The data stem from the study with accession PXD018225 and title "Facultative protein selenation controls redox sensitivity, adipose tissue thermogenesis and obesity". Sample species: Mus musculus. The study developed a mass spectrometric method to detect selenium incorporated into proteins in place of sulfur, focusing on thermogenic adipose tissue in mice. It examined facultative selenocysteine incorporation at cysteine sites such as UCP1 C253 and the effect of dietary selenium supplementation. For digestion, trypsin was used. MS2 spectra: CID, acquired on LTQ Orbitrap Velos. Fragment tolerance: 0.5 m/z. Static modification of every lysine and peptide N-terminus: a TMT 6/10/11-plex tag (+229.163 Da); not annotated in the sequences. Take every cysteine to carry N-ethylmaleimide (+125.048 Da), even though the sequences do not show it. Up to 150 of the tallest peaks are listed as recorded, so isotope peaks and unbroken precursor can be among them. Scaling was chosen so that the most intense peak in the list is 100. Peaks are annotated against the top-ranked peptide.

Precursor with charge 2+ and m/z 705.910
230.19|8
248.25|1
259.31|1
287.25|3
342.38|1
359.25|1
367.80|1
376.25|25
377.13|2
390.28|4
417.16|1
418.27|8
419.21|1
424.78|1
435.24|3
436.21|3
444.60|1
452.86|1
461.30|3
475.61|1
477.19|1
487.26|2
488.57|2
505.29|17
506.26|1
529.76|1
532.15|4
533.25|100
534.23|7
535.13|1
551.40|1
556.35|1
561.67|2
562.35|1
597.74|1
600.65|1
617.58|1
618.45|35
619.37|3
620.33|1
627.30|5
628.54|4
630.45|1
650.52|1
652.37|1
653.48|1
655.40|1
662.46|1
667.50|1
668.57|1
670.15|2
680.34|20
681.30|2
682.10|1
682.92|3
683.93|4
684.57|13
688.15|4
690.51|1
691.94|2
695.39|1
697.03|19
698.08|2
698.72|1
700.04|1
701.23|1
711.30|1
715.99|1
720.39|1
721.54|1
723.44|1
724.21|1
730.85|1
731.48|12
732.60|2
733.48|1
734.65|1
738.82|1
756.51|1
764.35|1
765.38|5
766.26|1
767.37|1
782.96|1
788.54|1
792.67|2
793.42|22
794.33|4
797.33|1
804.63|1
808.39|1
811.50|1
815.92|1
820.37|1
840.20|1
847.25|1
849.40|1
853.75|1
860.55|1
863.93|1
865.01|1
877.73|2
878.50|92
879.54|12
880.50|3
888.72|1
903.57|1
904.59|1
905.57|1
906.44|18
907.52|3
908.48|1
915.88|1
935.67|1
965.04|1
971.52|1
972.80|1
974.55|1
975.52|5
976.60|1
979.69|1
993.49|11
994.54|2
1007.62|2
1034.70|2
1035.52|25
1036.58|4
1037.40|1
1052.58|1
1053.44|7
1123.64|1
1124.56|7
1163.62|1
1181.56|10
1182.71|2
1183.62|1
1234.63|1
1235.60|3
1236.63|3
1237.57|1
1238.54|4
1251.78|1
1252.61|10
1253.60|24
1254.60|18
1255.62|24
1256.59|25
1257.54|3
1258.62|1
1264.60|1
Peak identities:
m/z 287.25: b1
m/z 376.25: y1
m/z 377.13: y1 iso1
m/z 390.28: a2
m/z 418.27: b2
m/z 419.21: b2 iso1
m/z 505.29: y2 or a3
m/z 533.25: b3
m/z 534.23: b3 iso1
m/z 618.45: y3
m/z 619.37: y3 iso1
m/z 680.34: b4
m/z 681.30: b4 iso1
m/z 697.03: precursor-18^2
m/z 731.48: y4
m/z 732.60: y4 iso1
m/z 765.38: a5
m/z 793.42: b5
m/z 794.33: b5 iso1
m/z 878.50: y5
m/z 879.54: y5 iso1
m/z 906.44: b6
m/z 907.52: b6 iso1
m/z 975.52: y6-18
m/z 976.60: y6-18 iso1
m/z 993.49: y6
m/z 994.54: y6 iso1
m/z 1007.62: a7
m/z 1035.52: b7
m/z 1036.58: b7 iso1
m/z 1124.56: y7
Candidates, best first:
1. GMDFILEK, 0.99
PTMs: only the fixed ones
Monoisotopic mass: 1409.7994 Da
Backbone bonds with an ion: 7 of 7
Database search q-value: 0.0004
Protein match: Tafazzin (Tafazzin, Q91WF0)
Organism: Mus musculus
Precursor neutral mass: 1409.805 Da
Order taken from the database: none